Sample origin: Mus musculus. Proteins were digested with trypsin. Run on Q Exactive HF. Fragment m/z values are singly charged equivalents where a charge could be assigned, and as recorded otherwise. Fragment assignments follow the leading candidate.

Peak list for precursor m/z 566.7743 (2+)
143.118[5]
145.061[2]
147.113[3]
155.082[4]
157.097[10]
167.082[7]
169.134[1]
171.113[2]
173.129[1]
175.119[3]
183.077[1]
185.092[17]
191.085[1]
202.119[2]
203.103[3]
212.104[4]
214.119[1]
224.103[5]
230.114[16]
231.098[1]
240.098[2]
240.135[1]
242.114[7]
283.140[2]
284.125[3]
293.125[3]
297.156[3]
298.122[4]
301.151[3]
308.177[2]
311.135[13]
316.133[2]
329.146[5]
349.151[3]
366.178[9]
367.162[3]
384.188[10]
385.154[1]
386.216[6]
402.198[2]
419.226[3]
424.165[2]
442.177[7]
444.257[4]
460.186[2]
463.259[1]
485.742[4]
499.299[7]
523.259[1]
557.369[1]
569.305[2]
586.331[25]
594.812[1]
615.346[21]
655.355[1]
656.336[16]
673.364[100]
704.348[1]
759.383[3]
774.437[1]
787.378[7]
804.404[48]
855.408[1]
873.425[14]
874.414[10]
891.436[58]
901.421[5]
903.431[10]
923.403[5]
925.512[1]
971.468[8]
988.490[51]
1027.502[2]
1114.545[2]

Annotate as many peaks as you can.
y2 at 230.11 | y3 at 386.22 | y4 at 499.30 | y5 at 586.33 | y6 at 673.36 | y7 at 804.40 | y8 at 891.44 | y9 at 988.49 | y10++ at 523.26 | b2 at 145.06 | b3 at 242.11 | b4 at 329.15 | b5 at 460.19 | b9 at 903.43 | y2-H2O at 212.10 | y5-NH3 at 569.31 | y6-H2O at 655.36 | y6-NH3 at 656.34 | y7-NH3 at 787.38 | y8-H2O at 873.43 | y8-NH3 at 874.41 | y9-NH3 at 971.47 | y9-H2O++ at 485.74 | y10-H2O at 1027.50 | b3-H2O at 224.10 | b4-H2O at 311.14 | b5-H2O at 442.18 | a3 at 214.12 | a4 at 301.15 | GP internal at 155.08 | PS-CO internal at 157.10 | PS-H2O internal at 167.08 | PS internal at 185.09 | PSM-H2O internal at 298.12 | PSM internal at 316.13 | SSLR internal at 444.26

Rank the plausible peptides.
1. SGPSMSSLRPN, 0.99

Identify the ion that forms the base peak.
The m/z 673.364 peak is y6, meaning the last 6 residues (SSLRPN), charge 1+.

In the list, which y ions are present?
y2, y3, y4, y5, y6, y7, y8, y9 and y10.